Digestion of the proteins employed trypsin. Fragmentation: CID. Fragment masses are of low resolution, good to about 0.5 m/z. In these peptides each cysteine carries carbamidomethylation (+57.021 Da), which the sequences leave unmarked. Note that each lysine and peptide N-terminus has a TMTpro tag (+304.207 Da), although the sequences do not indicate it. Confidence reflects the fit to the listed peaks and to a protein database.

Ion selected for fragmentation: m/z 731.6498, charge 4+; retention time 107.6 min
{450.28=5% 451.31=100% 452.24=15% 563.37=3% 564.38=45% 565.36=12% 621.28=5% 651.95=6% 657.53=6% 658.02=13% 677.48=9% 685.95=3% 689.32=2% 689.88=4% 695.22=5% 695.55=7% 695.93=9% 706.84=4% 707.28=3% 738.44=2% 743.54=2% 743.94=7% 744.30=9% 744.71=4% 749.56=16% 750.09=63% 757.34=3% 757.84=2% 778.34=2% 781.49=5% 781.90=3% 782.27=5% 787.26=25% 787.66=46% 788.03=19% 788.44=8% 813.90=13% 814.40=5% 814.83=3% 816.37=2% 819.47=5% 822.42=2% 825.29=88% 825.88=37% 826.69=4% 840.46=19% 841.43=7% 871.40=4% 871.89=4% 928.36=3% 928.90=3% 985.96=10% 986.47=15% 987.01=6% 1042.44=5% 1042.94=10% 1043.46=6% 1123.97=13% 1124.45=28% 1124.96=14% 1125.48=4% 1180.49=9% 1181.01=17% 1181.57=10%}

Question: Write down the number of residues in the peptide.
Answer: It contains 20 residues.

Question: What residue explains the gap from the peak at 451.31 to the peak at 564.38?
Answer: The gap amounts to 113.07; the matching residue is leucine or isoleucine (L/I) at residue mass 113.08.

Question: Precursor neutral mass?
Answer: In daltons, 2922.570, from (m/z − 1.00728) × 4.

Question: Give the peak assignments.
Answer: 451.31 = y1 +K | 564.38 = y2 +I | 677.48 = y3 +L | 840.46 = y4 +M[Dioxidation] | 706.84 = b10 2+ | 871.40 = b13 2+ +TLD | 986.47 = b15 2+ +ND | 1042.94 = b16 2+ +I | 1124.45 = b17 2+ +M[Dioxidation] | 1181.01 = b18 2+ +L | 813.90 = b12 2+ or y11 2+ | 452.24 = y1 iso1 | 565.36 = y2 iso1 | 841.43 = y4 iso1

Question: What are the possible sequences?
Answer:
1. IITHPNFNGNTLDNDIM[Dioxidation]LIK | strong, 90%

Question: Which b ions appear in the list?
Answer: b10, b13, b15, b16, b17 and b18.

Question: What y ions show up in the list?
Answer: y1, y2, y3 and y4.

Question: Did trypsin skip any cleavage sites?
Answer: No.

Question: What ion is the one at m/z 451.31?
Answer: The annotation at m/z 451.31 is y1, which stands for the last residue (K), charge 1+.